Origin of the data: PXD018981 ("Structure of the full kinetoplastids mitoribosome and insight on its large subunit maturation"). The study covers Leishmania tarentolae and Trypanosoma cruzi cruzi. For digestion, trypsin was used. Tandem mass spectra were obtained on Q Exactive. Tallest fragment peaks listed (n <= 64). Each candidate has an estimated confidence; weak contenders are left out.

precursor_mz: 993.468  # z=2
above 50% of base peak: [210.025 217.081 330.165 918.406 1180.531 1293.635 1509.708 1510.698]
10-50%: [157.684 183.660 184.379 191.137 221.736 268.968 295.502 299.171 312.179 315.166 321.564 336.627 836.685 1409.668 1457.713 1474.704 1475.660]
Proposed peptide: SELFTDIYVGEQYEHR, probability 0.90
Mods: none
Chemical formula: C89H128N22O30
Calculated mass: 1984.9167 Da
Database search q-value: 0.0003
Residues the ladder does not order: S1-E2, T5-D6, Y8-V9, G10-E14, H15-R16
Annotated peaks: b2 at 217.081 | y2 at 312.179 | b3 at 330.165 | y7 at 918.406 | y9 at 1180.531 | y10 at 1293.635 | y12 at 1509.708